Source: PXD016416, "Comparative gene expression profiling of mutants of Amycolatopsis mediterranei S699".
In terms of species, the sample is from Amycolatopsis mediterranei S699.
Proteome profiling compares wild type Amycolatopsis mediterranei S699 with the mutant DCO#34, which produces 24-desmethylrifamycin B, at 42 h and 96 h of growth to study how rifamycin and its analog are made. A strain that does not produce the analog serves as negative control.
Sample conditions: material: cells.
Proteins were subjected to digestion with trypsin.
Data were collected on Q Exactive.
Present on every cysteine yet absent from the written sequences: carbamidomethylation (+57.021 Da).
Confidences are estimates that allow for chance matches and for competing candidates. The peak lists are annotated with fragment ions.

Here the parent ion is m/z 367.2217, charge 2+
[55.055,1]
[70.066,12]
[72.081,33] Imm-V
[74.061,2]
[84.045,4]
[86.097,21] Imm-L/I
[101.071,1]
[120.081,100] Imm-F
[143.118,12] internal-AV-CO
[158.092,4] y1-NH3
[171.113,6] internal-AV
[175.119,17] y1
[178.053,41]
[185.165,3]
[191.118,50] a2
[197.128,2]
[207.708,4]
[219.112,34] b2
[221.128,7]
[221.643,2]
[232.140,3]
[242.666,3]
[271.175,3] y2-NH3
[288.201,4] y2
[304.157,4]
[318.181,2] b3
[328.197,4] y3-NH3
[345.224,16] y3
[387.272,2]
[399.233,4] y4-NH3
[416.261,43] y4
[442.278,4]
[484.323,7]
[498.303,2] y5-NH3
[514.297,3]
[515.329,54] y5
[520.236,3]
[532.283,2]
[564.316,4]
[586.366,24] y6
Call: FAVAGLR, 0.99
Modifications: none
Monoisotopic mass: 732.4283 Da
Precursor error: +0.8 ppm
Cleavages seen: 6 of 6
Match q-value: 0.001
Protein's organism: Amycolatopsis mediterranei
Observed mass: 732.429 Da
Order not fixed by the main ion series: none